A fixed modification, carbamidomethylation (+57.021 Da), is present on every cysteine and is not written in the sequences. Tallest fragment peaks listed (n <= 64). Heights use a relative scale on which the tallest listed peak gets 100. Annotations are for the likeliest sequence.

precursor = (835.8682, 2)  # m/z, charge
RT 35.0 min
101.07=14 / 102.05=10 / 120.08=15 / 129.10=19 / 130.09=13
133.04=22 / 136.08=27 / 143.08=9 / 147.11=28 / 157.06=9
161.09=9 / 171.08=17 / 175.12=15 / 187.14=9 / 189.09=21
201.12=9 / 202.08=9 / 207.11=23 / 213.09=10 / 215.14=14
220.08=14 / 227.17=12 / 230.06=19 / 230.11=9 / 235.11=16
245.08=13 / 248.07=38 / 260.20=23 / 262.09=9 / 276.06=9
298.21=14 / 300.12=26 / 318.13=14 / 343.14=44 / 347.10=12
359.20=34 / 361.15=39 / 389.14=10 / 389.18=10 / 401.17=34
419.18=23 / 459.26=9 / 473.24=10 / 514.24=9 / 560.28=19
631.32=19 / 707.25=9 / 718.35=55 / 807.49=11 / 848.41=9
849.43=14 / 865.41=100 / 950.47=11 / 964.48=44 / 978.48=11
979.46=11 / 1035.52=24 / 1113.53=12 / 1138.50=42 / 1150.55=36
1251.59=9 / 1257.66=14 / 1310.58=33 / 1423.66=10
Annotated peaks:
m/z 175.12: y1 +R
m/z 359.20: y3 +PS
m/z 473.24: y4 +N
m/z 560.28: y5 +S
m/z 631.32: y6 +A
m/z 718.35: y7 +S
m/z 865.41: y8 +F
m/z 964.48: y9 +V
m/z 1035.52: y10 +A
m/z 1150.55: y11 +D
m/z 1310.58: y12 +C
m/z 1423.66: y13 +L
m/z 248.07: b2 +CS
m/z 361.15: b3 +L
m/z 707.25: b6 +CDA
m/z 230.06: b2-H2O
m/z 343.14: b3-H2O
m/z 133.04: a1
m/z 220.08: a2
m/z 201.12: SL internal
m/z 202.08: SN internal
m/z 207.11: FS-CO internal
m/z 235.11: FS internal
m/z 276.06: CD internal
m/z 347.10: CDA internal
m/z 120.08: imm F
Peptide call: CSLCDAVFSASNPSR, near certain
PTMs: only the fixed ones | Molecular formula: C67H107N21O25S2 | Precursor error: +1.8 ppm | Backbone bonds with an ion: 12 of 14 | Measured neutral mass: 1669.722 Da | Residues the ladder does not order: C1-S2, P13-S14

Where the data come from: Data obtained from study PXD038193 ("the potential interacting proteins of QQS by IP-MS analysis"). The sample under study is from Arabidopsis thaliana. Experimental condition: material: anthers; time: flower stage 12-15; genotype: QQS overexpression (35S:QQS-GFP); extract: anti-GFP immunoprecipitation. The digestion used trypsin. Acquisition: HCD on LTQ.